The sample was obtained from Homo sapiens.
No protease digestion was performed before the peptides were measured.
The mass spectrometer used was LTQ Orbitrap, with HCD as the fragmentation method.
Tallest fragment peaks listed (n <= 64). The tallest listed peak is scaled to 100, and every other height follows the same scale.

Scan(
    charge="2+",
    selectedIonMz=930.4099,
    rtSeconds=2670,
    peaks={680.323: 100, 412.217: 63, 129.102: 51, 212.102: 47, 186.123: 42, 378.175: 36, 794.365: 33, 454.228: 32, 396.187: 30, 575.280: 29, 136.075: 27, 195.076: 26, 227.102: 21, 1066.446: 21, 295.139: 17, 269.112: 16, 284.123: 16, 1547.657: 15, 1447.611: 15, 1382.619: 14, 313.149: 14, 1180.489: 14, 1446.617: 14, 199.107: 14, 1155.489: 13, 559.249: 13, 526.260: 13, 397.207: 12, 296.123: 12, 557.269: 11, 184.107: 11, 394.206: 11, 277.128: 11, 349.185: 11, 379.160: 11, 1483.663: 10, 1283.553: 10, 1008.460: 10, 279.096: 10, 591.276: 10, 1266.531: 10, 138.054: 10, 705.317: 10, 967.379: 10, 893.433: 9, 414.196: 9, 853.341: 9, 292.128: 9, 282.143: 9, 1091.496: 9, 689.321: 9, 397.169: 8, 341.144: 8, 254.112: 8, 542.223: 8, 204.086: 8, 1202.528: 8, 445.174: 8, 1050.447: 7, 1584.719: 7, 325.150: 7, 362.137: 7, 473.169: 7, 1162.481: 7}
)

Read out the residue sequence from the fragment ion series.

The 2+ precursor at m/z 930.4099 corresponds to a neutral mass of 1858.805 Da.

y series, read from the C-terminus, starting from water plus a proton (19.018):
y2 269.112: +250.094 = a gap that could be C + F, or S + Y
y3 397.207: +128.095 = K
y4 454.228: +57.021 = G
y6 680.323: +226.095 = a gap that could be E + P
y7 794.365: +114.042 = N
y8 893.433: +99.068 = V
y9 1008.460: +115.027 = D
y10 1155.489: +147.029 = M(+15.99)
y11 1283.553: +128.064 = Q
y12 1446.617: +163.064 = Y
y13 1547.657: +101.040 = T
The gap from the last y ion to the whole peptide (MH+) is 312.16, which corresponds to residues not identified by this step

b series read N-terminus first; origin at a proton (1.007):
b2 212.102: +211.095 = a gap that could be N + P
b3 313.149: +101.047 = T
b4 414.196: +101.047 = T
b6 705.317: +291.121 = a gap that could be Q + Y
b8 967.379: +262.062 = a gap that could be D + M(+15.99), or M + M
b9 1066.446: +99.067 = V
b10 1180.489: +114.043 = N

Reading, N- to C-terminus: [211.095 Da]TTYQM[+15.9949]DVN[226.095 Da]GK[250.094 Da] (unresolved stretches are given as masses).

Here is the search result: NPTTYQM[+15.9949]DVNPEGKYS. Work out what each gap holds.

Gap 211.095 -> NP (211.096)
Gap 226.095 -> PE (226.095)
Gap 250.094 -> YS (250.095)
Calculated mass 1858.804 Da; observed 1858.805 Da.

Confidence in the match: 0.99
Fragment ions: 136.075 is imm Y | 184.107 is a2 | 186.123 is GK internal | 195.076 is b2-NH3 | 199.107 is PT internal | 212.102 is b2 | 227.102 is PE internal | 269.112 is y2 | 284.123 is PEG internal | 292.128 is YQ internal | 295.139 is b3-H2O | 296.123 is b3-NH3 | 313.149 is b3 | 341.144 is NPE internal | 349.185 is GKY internal | 362.137 is M[+15.9949]DV internal | 396.187 is b4-H2O | 397.169 is b4-NH3 | 397.207 is y3 | 412.217 is PEGK internal | 414.196 is b4 | 454.228 is y4 | 559.249 is b5-H2O | 575.280 is PEGKY internal | 591.276 is PTTYQ internal | 680.323 is y6 | 705.317 is b6 | 794.365 is y7 | 893.433 is y8 | 967.379 is b8 | 1008.460 is y9 | 1066.446 is b9 | 1091.496 is y10-CH4SO | 1155.489 is y10 | 1162.481 is b10-H2O | 1180.489 is b10 | 1266.531 is y11-NH3 | 1283.553 is y11 | 1382.619 is y12-CH4SO | 1446.617 is y12 | 1447.611 is y12 13C | 1483.663 is y13-CH4SO | 1547.657 is y13 | 1584.719 is y14-CH4SO